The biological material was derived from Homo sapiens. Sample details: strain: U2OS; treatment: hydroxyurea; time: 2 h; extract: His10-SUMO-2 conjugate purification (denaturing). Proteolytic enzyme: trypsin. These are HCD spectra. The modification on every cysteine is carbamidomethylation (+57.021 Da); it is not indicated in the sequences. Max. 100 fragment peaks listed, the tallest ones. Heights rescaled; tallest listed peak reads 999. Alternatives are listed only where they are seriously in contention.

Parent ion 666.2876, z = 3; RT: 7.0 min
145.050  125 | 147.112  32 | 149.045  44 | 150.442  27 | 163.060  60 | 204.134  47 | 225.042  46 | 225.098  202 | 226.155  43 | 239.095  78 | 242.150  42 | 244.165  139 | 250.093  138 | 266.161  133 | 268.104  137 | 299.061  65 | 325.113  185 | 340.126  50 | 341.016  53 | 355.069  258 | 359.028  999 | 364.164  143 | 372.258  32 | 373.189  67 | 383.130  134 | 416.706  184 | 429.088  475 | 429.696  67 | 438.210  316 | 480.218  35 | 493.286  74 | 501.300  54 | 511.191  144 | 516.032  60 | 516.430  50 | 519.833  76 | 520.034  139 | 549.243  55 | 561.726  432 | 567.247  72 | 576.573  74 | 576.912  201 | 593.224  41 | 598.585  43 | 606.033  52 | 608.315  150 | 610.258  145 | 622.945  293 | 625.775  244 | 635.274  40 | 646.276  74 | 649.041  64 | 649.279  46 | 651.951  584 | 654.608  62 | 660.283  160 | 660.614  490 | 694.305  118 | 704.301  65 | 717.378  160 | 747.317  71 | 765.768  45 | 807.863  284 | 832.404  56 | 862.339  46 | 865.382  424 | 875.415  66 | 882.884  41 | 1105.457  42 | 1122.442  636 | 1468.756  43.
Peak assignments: 147.112 [y1 +K] | 204.134 [y2 +G] | 364.164 [y3 +C] | 862.339 [y7] | 1122.442 [y9 +PY] | 561.726 [y9^2] | 625.775 [y10^2 +K] | 694.305 [y11^2 +H] | 807.863 [y14^2 +GAV] | 865.382 [y15^2 +D] | 622.945 [y16^3 +H] | 268.104 [b2 +[Carbamyl]-SH] | 383.130 [b3 +D] | 511.191 [b5 +GA] | 610.258 [b6 +V] | 747.317 [b7 +H] | 875.415 [b8 +K] | 438.210 [b8^2] | 250.093 [b2-18] | 429.696 [b8-17^2] | 660.283 [p-18^3] | 660.614 [p-17^3] | 225.098 [internal SH] | 226.155 [internal KP] | 266.161 [internal HK]
Interpretation: [Carbamyl]-SHDGAVHKPYNCSHCGK (0.99)
Mods: carbamylation on the N-terminus; Calculated mass: 1995.8428 Da; Share of listed intensity explained: 48%; Bond coverage: 11 of 16; From protein: Myc-associated zinc finger protein (MAZ, P56270); Organism: Homo sapiens; Neutral mass: 1995.841 Da; Order not shown by the fragments: G4-A5, P9-Y10, N11-H14